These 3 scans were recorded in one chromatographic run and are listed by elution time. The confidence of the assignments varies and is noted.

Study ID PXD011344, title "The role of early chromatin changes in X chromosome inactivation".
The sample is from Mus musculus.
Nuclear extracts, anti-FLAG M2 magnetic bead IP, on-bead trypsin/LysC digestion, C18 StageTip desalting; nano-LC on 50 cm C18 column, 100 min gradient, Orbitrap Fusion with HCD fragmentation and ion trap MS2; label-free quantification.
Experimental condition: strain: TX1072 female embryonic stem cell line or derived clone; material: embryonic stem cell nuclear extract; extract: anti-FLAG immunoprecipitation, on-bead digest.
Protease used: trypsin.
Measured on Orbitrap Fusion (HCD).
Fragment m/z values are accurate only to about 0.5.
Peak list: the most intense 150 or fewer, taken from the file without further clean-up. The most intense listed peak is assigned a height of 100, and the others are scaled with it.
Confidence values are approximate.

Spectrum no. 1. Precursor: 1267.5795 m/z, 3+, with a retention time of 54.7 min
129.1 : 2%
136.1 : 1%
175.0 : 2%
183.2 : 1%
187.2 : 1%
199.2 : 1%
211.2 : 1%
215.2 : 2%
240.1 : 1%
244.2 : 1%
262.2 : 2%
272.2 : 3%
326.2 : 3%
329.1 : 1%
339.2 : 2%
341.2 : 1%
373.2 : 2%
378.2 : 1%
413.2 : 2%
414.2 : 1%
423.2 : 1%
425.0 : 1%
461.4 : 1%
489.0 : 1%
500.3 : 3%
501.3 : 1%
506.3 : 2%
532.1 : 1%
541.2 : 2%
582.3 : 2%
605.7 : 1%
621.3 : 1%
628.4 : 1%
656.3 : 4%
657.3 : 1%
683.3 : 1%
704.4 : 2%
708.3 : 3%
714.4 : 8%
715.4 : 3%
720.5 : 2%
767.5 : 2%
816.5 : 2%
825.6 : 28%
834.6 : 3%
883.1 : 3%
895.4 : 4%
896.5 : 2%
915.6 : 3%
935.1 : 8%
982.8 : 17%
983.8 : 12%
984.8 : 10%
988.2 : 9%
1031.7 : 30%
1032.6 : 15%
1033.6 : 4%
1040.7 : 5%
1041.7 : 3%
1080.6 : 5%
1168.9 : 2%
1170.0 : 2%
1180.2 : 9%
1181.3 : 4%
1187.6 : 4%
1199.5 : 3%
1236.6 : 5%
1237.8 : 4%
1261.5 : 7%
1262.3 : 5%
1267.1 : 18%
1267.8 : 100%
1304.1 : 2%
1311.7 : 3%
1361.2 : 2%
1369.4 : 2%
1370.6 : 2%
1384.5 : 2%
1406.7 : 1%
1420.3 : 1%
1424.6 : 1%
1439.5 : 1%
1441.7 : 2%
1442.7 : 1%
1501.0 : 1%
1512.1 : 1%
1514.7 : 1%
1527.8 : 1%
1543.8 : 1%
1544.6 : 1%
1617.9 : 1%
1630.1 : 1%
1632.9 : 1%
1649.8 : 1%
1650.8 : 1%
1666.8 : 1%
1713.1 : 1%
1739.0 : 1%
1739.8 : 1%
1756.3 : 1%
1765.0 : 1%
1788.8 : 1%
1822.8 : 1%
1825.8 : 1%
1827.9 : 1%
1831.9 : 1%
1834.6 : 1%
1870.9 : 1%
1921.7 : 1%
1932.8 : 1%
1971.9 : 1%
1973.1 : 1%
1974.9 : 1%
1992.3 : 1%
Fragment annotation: y4+ 378.2, y5+ 506.3, y6+ 621.3, y7+ 708.3, y13++ 720.5, y15++ 825.6, y16++ 883.1, y18++ 988.2, y19++ 1031.7, b6+ 656.3, b12+ 1236.6, b14+ 1424.6, b16++ 834.6, b14-H2O+ 1406.7, a6+ 628.4, precursor-H2O+++ 1261.5, immonium Y 136.1, b6+ iso1 657.3, b12+ iso1 1237.8
Top hit: RGDVLDYSSSGVSTNEASPLDPITEEDEKSDQSGSK selected as M+1, probability 80%

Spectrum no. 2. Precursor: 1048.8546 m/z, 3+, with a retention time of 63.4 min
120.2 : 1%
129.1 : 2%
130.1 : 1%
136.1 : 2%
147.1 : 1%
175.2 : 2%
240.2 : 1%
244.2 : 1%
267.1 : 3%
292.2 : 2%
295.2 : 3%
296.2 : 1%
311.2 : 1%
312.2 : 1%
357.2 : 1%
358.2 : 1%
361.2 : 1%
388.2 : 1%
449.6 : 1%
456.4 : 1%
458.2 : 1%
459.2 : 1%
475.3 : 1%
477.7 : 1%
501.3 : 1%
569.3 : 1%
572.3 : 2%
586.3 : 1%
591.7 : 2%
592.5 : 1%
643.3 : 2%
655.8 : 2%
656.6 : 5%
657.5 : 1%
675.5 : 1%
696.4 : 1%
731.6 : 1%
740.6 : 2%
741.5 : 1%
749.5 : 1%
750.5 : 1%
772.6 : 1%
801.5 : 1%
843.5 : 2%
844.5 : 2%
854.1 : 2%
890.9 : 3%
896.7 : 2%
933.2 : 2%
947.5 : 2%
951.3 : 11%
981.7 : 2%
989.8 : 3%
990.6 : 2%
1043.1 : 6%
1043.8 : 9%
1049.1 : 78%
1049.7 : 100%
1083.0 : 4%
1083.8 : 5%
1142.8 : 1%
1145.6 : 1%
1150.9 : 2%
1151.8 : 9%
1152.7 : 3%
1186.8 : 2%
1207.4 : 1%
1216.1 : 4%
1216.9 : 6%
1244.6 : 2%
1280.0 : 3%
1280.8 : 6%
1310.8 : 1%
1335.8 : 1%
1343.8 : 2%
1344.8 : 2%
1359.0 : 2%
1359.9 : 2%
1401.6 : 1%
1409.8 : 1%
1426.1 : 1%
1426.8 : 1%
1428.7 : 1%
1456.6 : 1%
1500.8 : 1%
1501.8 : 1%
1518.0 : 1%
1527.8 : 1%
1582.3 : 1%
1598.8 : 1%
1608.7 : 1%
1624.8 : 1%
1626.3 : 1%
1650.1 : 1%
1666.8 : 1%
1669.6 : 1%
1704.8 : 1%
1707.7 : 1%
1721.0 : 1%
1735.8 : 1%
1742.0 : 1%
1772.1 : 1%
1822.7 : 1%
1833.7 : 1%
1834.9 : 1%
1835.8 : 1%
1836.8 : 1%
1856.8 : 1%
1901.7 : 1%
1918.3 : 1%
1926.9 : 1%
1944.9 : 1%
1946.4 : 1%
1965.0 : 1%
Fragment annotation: y1+ 175.2, y8++ 449.6, y9++ 477.7, y12++ 656.6, y13+ 1426.8, y14++ 749.5, y17++ 933.2, y19++ 1083.0, y20++ 1151.8, y21++ 1216.1, y22++ 1280.0, y22+++ 854.1, y23+++ 896.7, y24++ 1426.1, y24+++ 951.3, b2+ 295.2, b3+ 458.2, b4+ 586.3, b6+ 843.5, y13-NH3+ 1409.8, y14-H2O++ 740.6, y20-H2O++ 1142.8, b4-NH3+ 569.3, b5-H2O+ 696.4, a2+ 267.1, precursor-H2O+++ 1043.1, immonium F 120.2, immonium Y 136.1
Top hit: FFYQKEHWNYFGADEN[Deamidated]LGPVAVSIRR, probability 45% or FFYQKEHWNYFGADENLGPVAVSIRR selected as M+1, probability 35%

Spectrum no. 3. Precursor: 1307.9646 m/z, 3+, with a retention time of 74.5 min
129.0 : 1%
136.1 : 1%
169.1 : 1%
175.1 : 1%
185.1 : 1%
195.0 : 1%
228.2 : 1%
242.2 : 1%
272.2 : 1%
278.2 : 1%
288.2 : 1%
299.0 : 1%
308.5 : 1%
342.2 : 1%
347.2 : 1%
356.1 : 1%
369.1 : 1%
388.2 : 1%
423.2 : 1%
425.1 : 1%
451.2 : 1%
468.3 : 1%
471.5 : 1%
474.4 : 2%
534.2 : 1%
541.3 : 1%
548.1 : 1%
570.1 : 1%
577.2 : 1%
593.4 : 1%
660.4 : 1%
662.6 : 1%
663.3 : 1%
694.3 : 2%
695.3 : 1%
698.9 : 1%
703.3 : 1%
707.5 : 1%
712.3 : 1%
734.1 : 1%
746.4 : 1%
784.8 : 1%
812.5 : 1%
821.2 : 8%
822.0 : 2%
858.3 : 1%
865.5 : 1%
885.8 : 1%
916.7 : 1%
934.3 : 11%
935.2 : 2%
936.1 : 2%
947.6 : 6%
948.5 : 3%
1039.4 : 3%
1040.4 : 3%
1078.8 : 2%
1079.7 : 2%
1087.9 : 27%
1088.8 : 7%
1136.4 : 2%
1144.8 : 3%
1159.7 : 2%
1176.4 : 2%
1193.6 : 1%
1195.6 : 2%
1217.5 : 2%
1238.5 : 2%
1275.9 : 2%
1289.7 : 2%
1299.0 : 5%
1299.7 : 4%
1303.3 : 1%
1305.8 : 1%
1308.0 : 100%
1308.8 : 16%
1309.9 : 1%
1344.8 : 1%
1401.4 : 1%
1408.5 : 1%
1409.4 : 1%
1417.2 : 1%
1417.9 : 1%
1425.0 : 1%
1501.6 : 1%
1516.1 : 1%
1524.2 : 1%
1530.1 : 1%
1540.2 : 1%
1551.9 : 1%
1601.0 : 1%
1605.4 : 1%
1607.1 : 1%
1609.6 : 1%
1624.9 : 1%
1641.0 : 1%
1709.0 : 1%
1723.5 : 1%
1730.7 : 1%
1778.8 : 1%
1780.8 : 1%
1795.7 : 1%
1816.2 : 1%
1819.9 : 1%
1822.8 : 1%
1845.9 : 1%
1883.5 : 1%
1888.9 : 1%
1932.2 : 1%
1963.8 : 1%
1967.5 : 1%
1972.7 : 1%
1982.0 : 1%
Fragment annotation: y1+ 175.1, y5+ 541.3, y9+ 947.6, y9++ 474.4, y11+ 1176.4, y12++ 662.6, y15++ 821.2, y16++ 885.8, y17++ 934.3, y19++ 1039.4, y20++ 1087.9, y21++ 1144.8, y22++ 1195.6, y24++ 1289.7, y26++ 1417.9, b3+ 288.2, b4+ 451.2, b6+ 712.3, y11-NH3+ 1159.7, y12-H2O+ 1305.8, b6-H2O+ 694.3, b7-NH3+ 858.3, a4+ 423.2, immonium Y 136.1, y9+ iso1 948.5
Top hit: GDDYFNYNVQQTSTN[Deamidated]PPLPEPGYFTKPPLVAHASR, probability 40% or GDDYFNYNVQ[Deamidated]QTSTNPPLPEPGYFTKPPLVAHASR, probability 15% or GDDYFNYNVQQTSTNPPLPEPGYFTKPPLVAHASR selected as M+1, probability 10%